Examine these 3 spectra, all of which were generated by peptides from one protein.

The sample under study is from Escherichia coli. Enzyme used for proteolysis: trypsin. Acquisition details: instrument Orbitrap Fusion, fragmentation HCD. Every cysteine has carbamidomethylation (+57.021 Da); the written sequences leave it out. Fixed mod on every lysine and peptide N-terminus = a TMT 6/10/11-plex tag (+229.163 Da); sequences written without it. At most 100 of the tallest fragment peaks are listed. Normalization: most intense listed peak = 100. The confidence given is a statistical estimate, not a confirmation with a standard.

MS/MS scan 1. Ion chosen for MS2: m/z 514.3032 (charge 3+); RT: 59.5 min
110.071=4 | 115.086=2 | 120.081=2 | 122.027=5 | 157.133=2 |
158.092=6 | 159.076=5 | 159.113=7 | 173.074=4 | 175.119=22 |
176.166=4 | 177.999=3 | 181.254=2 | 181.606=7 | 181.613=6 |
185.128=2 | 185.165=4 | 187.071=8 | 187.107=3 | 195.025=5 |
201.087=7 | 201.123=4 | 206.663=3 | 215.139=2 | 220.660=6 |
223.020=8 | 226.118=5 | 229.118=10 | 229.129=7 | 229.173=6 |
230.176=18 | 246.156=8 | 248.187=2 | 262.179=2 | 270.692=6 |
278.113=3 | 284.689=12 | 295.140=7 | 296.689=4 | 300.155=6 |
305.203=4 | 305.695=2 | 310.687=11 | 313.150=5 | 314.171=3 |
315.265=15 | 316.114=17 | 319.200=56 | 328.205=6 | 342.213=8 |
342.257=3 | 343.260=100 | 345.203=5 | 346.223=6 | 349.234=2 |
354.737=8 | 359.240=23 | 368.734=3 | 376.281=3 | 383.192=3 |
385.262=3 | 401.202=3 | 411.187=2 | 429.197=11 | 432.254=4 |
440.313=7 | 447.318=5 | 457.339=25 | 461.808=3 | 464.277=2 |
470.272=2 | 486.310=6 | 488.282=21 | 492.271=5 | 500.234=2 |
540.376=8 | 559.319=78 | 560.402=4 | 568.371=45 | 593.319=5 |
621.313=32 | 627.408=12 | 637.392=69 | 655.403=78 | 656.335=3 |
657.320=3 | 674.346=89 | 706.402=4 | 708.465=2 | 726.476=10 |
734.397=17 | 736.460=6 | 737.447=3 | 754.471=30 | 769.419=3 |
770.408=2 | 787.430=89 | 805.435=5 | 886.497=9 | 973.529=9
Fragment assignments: internal IA-CO at 157.133, y1-NH3 at 158.092, internal DA-CO at 159.076, internal SV-CO at 159.113, y1 at 175.119, internal IA at 185.128, internal DA at 187.071, internal SV at 187.107, internal AE at 201.087, internal LD-CO at 201.123, internal PQ at 226.118, internal LD at 229.118, y2-NH3 at 229.129, y2 at 246.156, internal PQS-H2O at 295.140, internal LDA at 300.155, internal PQS at 313.150, internal AEI at 314.171, internal DAE at 316.114, y3-NH3 at 342.213, y3 at 359.240, internal LDAE at 429.197, y4-H2O at 470.272, y4 at 488.282, y5 at 559.319, b4-H2O at 637.392, b4 at 655.403, y6-H2O at 656.335, y6-NH3 at 657.320, y6 at 674.346, b5-H2O at 736.460, b5 at 754.471, y7-H2O at 769.419, y7-NH3 at 770.408, y7 at 787.430, y8 at 886.497, y9 at 973.529
Proposed sequence: LPQSVLDAEIAR, confident

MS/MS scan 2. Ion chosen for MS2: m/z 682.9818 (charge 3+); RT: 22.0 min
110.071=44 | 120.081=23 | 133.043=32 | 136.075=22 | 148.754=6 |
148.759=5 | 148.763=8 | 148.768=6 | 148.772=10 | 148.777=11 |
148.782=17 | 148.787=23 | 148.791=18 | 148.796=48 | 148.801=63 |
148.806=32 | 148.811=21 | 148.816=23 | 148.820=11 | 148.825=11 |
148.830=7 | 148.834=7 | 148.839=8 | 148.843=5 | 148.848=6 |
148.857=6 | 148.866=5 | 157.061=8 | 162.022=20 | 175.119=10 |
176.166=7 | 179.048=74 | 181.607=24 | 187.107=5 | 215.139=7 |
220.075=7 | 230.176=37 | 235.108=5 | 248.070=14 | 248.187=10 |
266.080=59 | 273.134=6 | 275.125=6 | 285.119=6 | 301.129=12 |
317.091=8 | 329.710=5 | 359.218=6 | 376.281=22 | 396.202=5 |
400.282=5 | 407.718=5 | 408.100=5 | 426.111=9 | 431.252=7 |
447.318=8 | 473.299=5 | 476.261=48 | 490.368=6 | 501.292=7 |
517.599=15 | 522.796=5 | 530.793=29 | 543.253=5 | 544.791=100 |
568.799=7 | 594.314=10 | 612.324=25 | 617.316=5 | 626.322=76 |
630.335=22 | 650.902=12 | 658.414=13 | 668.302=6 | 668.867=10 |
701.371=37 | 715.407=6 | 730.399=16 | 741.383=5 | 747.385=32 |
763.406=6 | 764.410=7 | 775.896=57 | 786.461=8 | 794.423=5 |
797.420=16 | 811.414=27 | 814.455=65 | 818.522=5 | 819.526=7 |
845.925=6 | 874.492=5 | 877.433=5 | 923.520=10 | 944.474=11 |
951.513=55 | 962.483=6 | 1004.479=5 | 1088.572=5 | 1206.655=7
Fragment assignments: imm H at 110.071, imm C(cam) at 133.043, imm Y at 136.075, y1 at 179.048, y2-H2O at 248.070, y2 at 266.080, internal HY-CO at 273.134, internal HH at 275.125, internal HY at 301.129, b1 at 359.218, y3-H2O at 408.100, y3 at 426.111, a3 at 473.299, b7++ at 476.261, b3 at 501.292, b8++ at 544.791, b4-H2O at 612.324, b9-H2O++ at 617.316, b9++ at 626.322, b4 at 630.335, b5 at 701.371, b11++ at 747.385, b12++ at 775.896, a6 at 786.461, b13++ at 811.414, b6 at 814.455, a7 at 923.520, b7 at 951.513, b8 at 1088.572
Proposed sequence: EAAEAIHHYLEGACSC, confident

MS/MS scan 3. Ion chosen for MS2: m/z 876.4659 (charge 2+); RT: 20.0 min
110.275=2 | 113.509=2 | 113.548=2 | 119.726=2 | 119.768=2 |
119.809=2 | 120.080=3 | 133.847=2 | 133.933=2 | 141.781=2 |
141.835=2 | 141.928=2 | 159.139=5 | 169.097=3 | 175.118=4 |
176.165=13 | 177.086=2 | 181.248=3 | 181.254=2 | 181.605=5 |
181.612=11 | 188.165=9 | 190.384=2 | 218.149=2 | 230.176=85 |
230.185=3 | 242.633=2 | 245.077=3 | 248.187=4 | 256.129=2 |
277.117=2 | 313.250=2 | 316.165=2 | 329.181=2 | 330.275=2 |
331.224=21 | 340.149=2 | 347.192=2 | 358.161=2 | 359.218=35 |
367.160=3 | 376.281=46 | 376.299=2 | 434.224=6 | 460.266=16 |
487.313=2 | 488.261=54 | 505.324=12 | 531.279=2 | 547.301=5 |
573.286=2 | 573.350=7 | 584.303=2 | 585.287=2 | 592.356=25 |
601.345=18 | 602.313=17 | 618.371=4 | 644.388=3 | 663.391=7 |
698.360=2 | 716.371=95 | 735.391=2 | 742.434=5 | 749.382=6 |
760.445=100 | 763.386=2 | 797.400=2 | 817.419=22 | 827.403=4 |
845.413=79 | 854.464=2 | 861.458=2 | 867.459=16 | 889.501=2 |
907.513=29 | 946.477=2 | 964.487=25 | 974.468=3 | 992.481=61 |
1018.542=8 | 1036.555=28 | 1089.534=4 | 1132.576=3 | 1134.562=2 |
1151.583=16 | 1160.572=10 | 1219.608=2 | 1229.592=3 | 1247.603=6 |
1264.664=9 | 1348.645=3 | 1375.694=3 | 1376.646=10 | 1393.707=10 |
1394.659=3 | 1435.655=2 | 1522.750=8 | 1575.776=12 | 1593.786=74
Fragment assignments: imm F at 120.080, internal PA at 169.097, internal DE at 245.077, internal PAS at 256.129, internal EF at 277.117, internal FPA at 316.165, a1 at 331.224, internal ELD-H2O at 340.149, internal ELD at 358.161, b1 at 359.218, y1 at 376.281, a2 at 460.266, y2-H2O at 487.313, b2 at 488.261, y2 at 505.324, a3 at 573.350, y3 at 592.356, b3 at 601.345, y4 at 663.391, b4-H2O at 698.360, b4 at 716.371, y5-H2O at 742.434, y5 at 760.445, a5 at 817.419, b5-H2O at 827.403, b5 at 845.413, p-H2O++ at 867.459, y6-H2O at 889.501, y6 at 907.513, a6 at 964.487, b6-H2O at 974.468, b6 at 992.481, y7-H2O at 1018.542, y7 at 1036.555, b7 at 1089.534, a8 at 1132.576, y8-NH3 at 1134.562, y8 at 1151.583, b8 at 1160.572, a9 at 1219.608, b9-H2O at 1229.592, b9 at 1247.603, y9 at 1264.664, a10 at 1348.645, y10-H2O at 1375.694, b10 at 1376.646, y10 at 1393.707
Proposed sequence: EELDEFPASEK, confident

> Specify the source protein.
NAD-dependent dihydropyrimidine dehydrogenase subunit PreT (preT, Q8X645).

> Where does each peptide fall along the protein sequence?
LPQSVLDAEIAR (172-183), EELDEFPASEK (286-296), EAAEAIHHYLEGACSC (397-412).

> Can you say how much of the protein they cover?
39 of 412 residues, which is 9%.